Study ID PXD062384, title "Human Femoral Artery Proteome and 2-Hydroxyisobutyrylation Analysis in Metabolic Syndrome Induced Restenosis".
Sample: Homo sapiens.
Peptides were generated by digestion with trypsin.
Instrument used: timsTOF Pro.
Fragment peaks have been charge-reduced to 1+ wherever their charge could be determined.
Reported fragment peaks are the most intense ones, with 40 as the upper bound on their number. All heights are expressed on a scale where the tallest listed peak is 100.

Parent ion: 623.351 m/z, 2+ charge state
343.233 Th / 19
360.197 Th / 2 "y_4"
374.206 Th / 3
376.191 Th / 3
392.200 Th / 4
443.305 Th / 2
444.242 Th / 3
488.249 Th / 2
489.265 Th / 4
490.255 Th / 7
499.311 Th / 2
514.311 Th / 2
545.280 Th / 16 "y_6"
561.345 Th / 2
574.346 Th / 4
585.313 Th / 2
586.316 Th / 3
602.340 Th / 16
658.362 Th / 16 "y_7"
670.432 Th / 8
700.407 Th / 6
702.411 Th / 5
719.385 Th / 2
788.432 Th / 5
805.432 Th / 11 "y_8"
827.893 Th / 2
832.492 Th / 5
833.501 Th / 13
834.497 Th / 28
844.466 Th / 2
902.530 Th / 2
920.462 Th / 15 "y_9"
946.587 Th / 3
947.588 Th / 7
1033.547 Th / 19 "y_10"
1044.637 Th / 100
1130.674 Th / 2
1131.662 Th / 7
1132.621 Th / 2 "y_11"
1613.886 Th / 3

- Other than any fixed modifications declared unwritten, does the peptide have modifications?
  No reportable modification.

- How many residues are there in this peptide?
  12 residues in total.

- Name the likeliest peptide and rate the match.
  LVLDFINAGGAR
Posterior probability: 99%

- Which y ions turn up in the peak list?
  y4, y6, y7, y8, y9, y10 and y11.

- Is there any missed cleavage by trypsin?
  Count: 0.

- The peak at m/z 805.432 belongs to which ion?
  m/z 805.432 = y_8; the last 8 residues (FINAGGAR), charge 1+.